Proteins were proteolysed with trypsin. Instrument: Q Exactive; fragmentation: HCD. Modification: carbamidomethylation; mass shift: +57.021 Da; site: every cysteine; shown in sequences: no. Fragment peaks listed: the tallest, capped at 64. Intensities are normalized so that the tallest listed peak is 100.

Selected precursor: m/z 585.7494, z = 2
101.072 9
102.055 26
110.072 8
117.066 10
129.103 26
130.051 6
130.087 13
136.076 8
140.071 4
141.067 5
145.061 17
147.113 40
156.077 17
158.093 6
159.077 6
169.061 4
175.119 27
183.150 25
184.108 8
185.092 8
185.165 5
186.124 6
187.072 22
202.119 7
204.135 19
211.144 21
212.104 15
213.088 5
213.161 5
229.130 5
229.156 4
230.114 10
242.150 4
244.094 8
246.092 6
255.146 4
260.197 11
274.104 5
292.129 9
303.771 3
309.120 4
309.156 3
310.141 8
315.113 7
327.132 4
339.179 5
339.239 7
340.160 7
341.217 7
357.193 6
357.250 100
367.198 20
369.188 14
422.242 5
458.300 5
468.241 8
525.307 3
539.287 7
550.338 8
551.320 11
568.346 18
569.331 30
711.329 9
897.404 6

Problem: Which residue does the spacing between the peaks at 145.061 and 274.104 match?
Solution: The residue mass of glutamate (E) is 129.043, which matches the gap of 129.043.

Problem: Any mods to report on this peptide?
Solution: No modifications to list.

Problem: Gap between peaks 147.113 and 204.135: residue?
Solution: The step is 57.022; glycine (G) has residue mass 57.021 and matches it.

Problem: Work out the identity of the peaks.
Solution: 147.113: y1 +K | 204.135: y2 +G | 367.198: y3 +Y | 539.287: y5 +AT | 711.329: y7 +GD | 897.404: y9 +GE | 145.061: b2 +SG | 274.104: b3 +E | 129.103: y1-H2O | 130.087: y1-NH3 | 186.124: y2-H2O | 117.066: a2 | 244.094: GEG internal | 102.055: imm. E | 136.076: imm. Y

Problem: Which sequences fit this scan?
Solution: SGEGEGDATYGK (0.99)

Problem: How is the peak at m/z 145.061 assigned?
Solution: m/z 145.061: b2, the first 2 residues (SG), charge 1+.

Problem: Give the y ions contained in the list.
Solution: y1, y2, y3, y5, y7 and y9.

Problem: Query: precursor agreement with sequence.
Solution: The theoretical value, m/z 585.7491, yields a relative error of +0.5 ppm.